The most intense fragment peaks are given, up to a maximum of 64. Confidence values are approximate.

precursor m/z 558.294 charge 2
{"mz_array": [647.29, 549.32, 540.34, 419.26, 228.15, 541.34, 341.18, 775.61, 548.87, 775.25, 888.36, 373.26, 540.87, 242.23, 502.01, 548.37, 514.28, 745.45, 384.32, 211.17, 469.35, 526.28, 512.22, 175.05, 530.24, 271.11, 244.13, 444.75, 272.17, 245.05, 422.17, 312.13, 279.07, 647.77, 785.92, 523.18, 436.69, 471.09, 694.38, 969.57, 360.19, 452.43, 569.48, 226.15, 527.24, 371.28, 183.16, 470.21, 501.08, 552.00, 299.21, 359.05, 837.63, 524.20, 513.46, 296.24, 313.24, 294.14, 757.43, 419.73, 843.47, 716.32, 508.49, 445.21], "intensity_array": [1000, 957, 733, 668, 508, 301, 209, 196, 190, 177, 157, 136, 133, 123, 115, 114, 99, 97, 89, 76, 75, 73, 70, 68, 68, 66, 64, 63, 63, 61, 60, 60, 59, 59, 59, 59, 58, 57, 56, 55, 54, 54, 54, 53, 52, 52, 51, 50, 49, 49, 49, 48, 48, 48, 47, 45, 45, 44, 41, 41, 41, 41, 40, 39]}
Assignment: LNIKPQC(+57.02)DK 98%
Calculated mass: 1114.5805 Da
Intensity explained: 44%
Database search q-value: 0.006
From protein: Multifunctional fusion protein (AB1Y20_019795, A0AB34JV15)
Species: Prymnesium parvum
Neutral mass: 1114.573 Da
Residues whose order the peaks leave open: P5-Q6, C7-D8
Marked peaks: 211.17 = b2-NH3; 228.15 = b2; 244.13 = y2-H2O; 341.18 = b3; 422.17 = y3; 444.75 = y7^2+; 469.35 = b4; 502.01 = y8^2+; 548.37 = b5-H2O; 549.32 = parent-H2O^2+; 647.29 = y5; 694.38 = b6; 757.43 = y6-H2O; 775.25 = y6; 888.36 = y7; 969.57 = b8

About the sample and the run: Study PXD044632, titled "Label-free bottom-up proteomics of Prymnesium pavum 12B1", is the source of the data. Sample source (organism): Prymnesium parvum. Protease for the digest: trypsin. These are CID spectra acquired on Orbitrap Fusion. The fragment scans are low resolution (about ±0.5 m/z).